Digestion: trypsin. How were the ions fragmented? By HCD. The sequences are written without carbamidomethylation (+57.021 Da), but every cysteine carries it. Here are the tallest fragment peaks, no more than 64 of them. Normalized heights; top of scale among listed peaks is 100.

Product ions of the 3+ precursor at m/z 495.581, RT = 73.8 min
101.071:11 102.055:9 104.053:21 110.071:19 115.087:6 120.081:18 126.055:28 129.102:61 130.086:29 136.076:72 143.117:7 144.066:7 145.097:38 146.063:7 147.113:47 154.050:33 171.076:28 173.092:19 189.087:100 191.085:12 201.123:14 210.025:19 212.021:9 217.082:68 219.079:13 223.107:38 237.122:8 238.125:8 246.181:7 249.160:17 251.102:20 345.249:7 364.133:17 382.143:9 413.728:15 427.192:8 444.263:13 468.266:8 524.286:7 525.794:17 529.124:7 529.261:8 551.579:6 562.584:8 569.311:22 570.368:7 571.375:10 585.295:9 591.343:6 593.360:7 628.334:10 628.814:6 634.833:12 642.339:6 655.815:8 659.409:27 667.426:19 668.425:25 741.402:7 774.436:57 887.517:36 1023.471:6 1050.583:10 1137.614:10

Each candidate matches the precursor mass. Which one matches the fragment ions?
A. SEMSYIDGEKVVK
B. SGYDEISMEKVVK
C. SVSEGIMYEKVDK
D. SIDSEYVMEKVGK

SEMSYIDGEKVVK, option A. The number of matched b and y ions is 13 for A, 3 for B, 1 for C and 3 for D.

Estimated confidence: confident
Annotation: 147.113 -> y1, 246.181 -> y2, 345.249 -> y3, 659.409 -> y6, 774.436 -> y7, 887.517 -> y8, 444.263 -> y8(2+), 1050.583 -> y9, 525.794 -> y9(2+), 1137.614 -> y10, 569.311 -> y10(2+), 634.833 -> y11(2+), 217.082 -> b2, 129.102 -> y1-H2O, 130.086 -> y1-NH3, 189.087 -> a2, 191.085 -> internal MS-CO, 219.079 -> internal MS, 223.107 -> internal SY-CO, 251.102 -> internal SY, 364.133 -> internal MSY-H2O, 382.143 -> internal MSY, 102.055 -> Imm-E, 104.053 -> Imm-M, 136.076 -> Imm-Y